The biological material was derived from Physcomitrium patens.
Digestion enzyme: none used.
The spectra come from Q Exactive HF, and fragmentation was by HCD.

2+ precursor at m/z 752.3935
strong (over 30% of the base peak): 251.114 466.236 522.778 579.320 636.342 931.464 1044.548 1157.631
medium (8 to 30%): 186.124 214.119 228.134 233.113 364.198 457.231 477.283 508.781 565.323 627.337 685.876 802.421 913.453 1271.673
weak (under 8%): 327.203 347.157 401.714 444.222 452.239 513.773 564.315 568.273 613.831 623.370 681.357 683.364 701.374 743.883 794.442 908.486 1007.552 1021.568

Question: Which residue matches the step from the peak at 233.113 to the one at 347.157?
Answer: That is a gap of 114.044, so it matches asparagine (N) (residue mass 114.043).

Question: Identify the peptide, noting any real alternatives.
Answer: (+42.01)-AHIISHTEILNVD
Estimated probability: 0.99

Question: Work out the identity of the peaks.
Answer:
233.113 y2
347.157 y3
627.337 y11(2+)
251.114 b2
364.198 b3
477.283 b4
564.315 b5
701.374 b6
802.421 b7
401.714 b7(2+)
931.464 b8
466.236 b8(2+)
1044.548 b9
522.778 b9(2+)
1157.631 b10
579.320 b10(2+)
1271.673 b11
636.342 b11(2+)
685.876 b12(2+)
683.364 b6-H2O
913.453 b8-H2O
457.231 b8-H2O(2+)
513.773 b9-H2O(2+)
743.883 parent-NH3(2+)
186.124 internal NV-CO
214.119 internal NV
228.134 internal LN
327.203 internal LNV

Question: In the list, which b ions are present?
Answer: b2, b3, b4, b5, b6, b7, b8, b9, b10, b11 and b12.

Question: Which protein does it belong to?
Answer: Bet v I/Major latex protein domain-containing protein (LOC112284867, A0A7I4E8Q7), residues 2 to 14.